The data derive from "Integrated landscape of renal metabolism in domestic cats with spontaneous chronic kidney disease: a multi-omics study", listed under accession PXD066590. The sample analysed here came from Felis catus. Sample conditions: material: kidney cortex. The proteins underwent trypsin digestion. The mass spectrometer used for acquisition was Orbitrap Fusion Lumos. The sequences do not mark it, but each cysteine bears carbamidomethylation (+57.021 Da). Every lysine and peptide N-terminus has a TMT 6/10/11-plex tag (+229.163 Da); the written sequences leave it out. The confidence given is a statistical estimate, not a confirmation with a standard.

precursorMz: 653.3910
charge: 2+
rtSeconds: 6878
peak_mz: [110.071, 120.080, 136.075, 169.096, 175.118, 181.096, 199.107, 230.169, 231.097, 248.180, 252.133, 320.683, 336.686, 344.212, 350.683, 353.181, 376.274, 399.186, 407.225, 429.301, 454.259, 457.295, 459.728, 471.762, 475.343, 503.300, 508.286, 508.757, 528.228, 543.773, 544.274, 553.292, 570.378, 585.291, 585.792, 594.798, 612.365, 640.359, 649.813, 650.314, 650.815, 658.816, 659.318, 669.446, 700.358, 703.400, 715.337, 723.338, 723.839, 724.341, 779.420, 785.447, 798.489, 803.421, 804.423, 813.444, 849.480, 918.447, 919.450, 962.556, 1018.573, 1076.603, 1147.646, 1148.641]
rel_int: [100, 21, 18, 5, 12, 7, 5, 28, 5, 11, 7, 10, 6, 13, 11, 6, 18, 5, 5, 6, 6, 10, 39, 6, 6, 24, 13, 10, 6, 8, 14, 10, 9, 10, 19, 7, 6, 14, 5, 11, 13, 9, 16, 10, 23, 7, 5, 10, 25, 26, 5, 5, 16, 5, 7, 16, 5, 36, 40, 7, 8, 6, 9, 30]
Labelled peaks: 175.118: y1 | 508.286: y4 | 849.480: y7 | 962.556: y8 | 344.212: b1 | 457.295: b2 | 570.378: b3 | 669.446: b4 | 798.489: b5 | 1018.573: b7 | 429.301: a2 | 136.075: immonium Y | 230.169: cleaved tag
Proposed peptides:
  NILVEYGLR | 0.90
Calculated monoisotopic mass: 1304.7655 Da | Bond coverage: 7 of 8 | Protein: acetyl-CoA carboxylase (ACACB, A0ABI8AE72) | Protein's organism: Felis catus | Residues the ladder does not order: Y6-G7